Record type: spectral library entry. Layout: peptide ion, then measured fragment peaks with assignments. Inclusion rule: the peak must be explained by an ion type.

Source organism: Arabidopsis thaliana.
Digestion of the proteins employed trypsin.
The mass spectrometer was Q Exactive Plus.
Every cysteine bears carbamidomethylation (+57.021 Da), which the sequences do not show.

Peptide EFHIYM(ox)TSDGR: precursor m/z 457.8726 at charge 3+
102.056 / 24 (a1)
110.071 / 58 (immonium H)
120.080 / 74 (immonium F)
136.076 / 81 (immonium Y)
158.092 / 15 (y1-NH3)
175.119 / 58 (y1)
232.139 / 100 (y2)
249.121 / 28 (a2)
251.151 / 16 (internal-HI)
347.168 / 51 (y3)
396.169 / 46 (b3-H2O)
414.172 / 30 (b3)
434.196 / 57 (y4)
509.246 / 39 (b4-H2O)
535.249 / 45 (y5)
672.302 / 21 (b5-H2O)
Certainty: 99%

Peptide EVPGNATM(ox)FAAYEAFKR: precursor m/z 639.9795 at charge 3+
102.056 / 15 (a1)
120.080 / 70 (immonium F)
136.076 / 58 (immonium Y)
175.120 / 26 (y1)
201.123 / 100 (a2)
229.119 / 15 (b2)
269.124 / 17 (internal-PGN)
521.317 / 22 (y4)
588.246 / 22 (internal-PGNATM(ox))
650.368 / 21 (y5)
813.414 / 32 (y6)
845.404 / 14 (y15++)
866.436 / 24 (y7-H2O)
884.448 / 40 (y7)
955.501 / 16 (y8)
1102.584 / 15 (y9)
Certainty: 99%

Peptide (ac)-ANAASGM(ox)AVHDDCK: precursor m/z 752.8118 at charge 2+
114.055 / 20 (b1)
129.103 / 10 (y1-H2O)
130.086 / 4 (y1-NH3)
147.112 / 8 (y1)
158.092 / 5 (internal-NA-CO)
186.088 / 7 (internal-NA)
228.099 / 73 (b2)
271.140 / 17 (a3)
299.136 / 100 (b3)
307.140 / 33 (y2)
353.147 / 4 (b4-NH3)
370.169 / 33 (b4)
422.170 / 10 (y3)
457.205 / 5 (b5)
496.212 / 8 (b6-H2O)
536.227 / 4 (y10-CH4SO++)
537.193 / 14 (y4)
568.226 / 6 (y10++)
603.743 / 5 (y11++)
639.262 / 4 (y12++)
656.240 / 5 (y5-H2O)
661.260 / 5 (b7)
674.258 / 35 (y5)
720.814 / 6 (precursor-CH4SO++)
773.322 / 9 (y6)
844.351 / 10 (y7)
984.413 / 10 (y9-CH4SO)
991.394 / 4 (y8)
1048.433 / 11 (y9)
1071.442 / 19 (y10-CH4SO)
1117.456 / 3 (y10-H2O)
1134.471 / 3 (b12-CH4SO)
1135.455 / 27 (y10)
1142.492 / 10 (y11-CH4SO)
1198.460 / 4 (b12)
1206.493 / 12 (y11)
Certainty: 99%

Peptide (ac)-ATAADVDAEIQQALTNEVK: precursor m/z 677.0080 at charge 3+
101.071 / 22 (immonium Q)
102.055 / 14 (immonium E)
129.102 / 26 (y1-H2O)
130.086 / 15 (y1-NH3)
145.097 / 16 (internal-TA-CO)
147.112 / 29 (y1)
173.090 / 17 (internal-TA)
187.106 / 22 (a2)
197.090 / 96 (b2-H2O)
215.101 / 89 (b2)
242.150 / 18 (internal-IQ)
246.181 / 18 (y2)
258.106 / 16 (internal-AAD)
268.128 / 96 (b3-H2O)
286.138 / 100 (b3)
330.126 / 19 (internal-DVD)
357.172 / 31 (b4)
359.152 / 19 (internal-TAAD)
401.166 / 17 (internal-ADVD)
454.186 / 25 (b5-H2O)
472.205 / 26 (b5)
489.259 / 17 (y4)
590.307 / 48 (y5)
668.282 / 17 (b7-H2O)
703.402 / 43 (y6)
774.426 / 49 (y7)
885.472 / 20 (y8-NH3)
902.486 / 39 (y8)
1013.519 / 29 (y9-NH3)
1030.535 / 33 (y9)
1143.623 / 17 (y10)
Certainty: 99%

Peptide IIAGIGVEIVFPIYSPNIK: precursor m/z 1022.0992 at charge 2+
120.080 / 25 (immonium F)
129.102 / 27 (y1-H2O)
136.075 / 14 (immonium Y)
183.150 / 15 (internal-PI-CO)
199.180 / 46 (a2)
211.143 / 14 (internal-PI)
215.137 / 11 (internal-EI-CO)
227.173 / 47 (b2)
228.134 / 12 (internal-NI)
242.150 / 41 (internal-IAG)
243.132 / 15 (internal-EI)
298.210 / 11 (b3)
299.170 / 16 (internal-AGIG)
327.238 / 30 (a4)
355.234 / 87 (b4)
399.223 / 13 (internal-IGVE)
440.323 / 25 (a5)
468.318 / 12 (b5)
471.293 / 82 (y4)
525.338 / 14 (b6)
558.325 / 42 (y5)
721.384 / 38 (y6)
753.441 / 20 (b8)
931.533 / 100 (y8)
1078.597 / 76 (y9)
1177.644 / 47 (y10)
1290.752 / 28 (y11)
1419.784 / 41 (y12)
1518.857 / 13 (y13)
1575.905 / 44 (y14)
Certainty: 99%

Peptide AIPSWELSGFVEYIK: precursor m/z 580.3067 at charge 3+
120.080 / 69 (immonium F)
129.102 / 9 (y1-H2O)
130.086 / 9 (y1-NH3)
136.075 / 10 (immonium Y)
147.112 / 19 (y1)
157.097 / 9 (internal-PS-CO)
157.132 / 100 (a2)
159.092 / 24 (immonium W)
185.092 / 12 (internal-PS)
185.128 / 29 (b2)
229.118 / 12 (internal-VE)
260.196 / 9 (y2)
423.257 / 14 (y3)
500.209 / 34 (internal-PSWE)
552.301 / 25 (y4)
613.296 / 9 (internal-PSWEL)
651.373 / 27 (y5)
798.438 / 8 (y6)
855.463 / 18 (y7)
942.496 / 20 (y8)
1055.582 / 8 (y9)
Certainty: 99%